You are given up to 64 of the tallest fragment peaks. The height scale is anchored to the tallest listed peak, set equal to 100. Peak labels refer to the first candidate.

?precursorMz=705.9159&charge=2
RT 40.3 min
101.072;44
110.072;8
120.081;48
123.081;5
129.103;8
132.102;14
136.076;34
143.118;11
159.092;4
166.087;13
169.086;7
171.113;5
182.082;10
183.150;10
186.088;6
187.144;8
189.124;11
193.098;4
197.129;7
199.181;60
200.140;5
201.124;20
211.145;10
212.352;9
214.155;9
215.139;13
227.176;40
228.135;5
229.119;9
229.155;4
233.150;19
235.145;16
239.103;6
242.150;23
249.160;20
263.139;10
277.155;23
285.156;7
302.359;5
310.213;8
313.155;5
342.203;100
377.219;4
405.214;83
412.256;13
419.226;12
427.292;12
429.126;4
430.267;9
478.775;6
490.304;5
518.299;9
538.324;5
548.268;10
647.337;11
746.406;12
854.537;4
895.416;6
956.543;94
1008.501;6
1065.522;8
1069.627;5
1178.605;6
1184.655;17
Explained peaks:
101.072 imm Q
129.103 y1-H2O
199.181 a2
227.176 b2
310.213 internal PIV
342.203 b3
419.226 y4
478.775 y9^2+
538.324 internal PIVVE
548.268 y5
647.337 y6
746.406 y7
956.543 y9
1069.627 y10
1184.655 y11
Likeliest peptide: LIDIPIVVESGQK - 99%
PTMs: none
Elemental formula: C64H111N15O20
Intensity explained: 42%
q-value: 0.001
Source protein: Lipoyl synthase (lipA, Q5ZXI6)
Protein positions: 4-16
Species: Legionella pneumophila
Precursor neutral mass: 1409.817 Da
Residues whose order the peaks leave open: P5-I6, S10-K13

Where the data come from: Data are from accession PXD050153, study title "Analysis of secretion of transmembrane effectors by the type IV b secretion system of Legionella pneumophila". Species of origin: Legionella pneumophila. Digested with trypsin. Precursors were fragmented using HCD; instrument: Q Exactive.